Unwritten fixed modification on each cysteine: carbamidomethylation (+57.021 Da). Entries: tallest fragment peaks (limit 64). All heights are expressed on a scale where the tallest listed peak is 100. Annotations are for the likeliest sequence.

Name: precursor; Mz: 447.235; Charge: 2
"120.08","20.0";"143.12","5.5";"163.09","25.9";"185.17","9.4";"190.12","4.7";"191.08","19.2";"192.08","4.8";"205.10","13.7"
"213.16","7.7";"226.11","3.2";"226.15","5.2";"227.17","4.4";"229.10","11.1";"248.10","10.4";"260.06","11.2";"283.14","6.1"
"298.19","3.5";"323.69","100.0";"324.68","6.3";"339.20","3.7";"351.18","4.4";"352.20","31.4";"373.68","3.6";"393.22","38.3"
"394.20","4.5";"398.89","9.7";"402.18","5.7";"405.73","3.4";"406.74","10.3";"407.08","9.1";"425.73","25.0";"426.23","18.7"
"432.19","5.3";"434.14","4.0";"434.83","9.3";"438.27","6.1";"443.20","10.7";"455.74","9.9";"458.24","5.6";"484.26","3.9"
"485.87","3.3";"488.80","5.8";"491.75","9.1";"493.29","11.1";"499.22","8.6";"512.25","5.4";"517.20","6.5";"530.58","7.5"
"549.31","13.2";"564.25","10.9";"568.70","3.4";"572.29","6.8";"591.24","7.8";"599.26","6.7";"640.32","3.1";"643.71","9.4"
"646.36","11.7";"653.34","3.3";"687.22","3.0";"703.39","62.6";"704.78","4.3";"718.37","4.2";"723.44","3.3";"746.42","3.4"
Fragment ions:
ion	m/z
Imm-F	120.08
a1	163.09
b1	191.08
b2	248.10
y6++	323.69
y7++	352.20
y3	393.22
b4	402.18
y5	549.31
y6	646.36
y7	703.39
Peptide: (+43.01)-FGPGVAFR, fairly high, 90%
Mods: carbamylation on the N-terminus
Monoisotopic mass: 892.4555 Da
Species: Homo sapiens

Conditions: Sample source (organism): Homo sapiens. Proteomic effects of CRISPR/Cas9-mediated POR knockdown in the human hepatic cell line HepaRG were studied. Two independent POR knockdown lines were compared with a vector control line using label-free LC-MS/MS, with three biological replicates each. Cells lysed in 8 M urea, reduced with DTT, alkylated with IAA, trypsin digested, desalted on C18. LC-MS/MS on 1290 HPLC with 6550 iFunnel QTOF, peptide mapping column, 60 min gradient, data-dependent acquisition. The sample was digested using trypsin. Instrument: 6550 iFunnel Q-TOF LC/MS.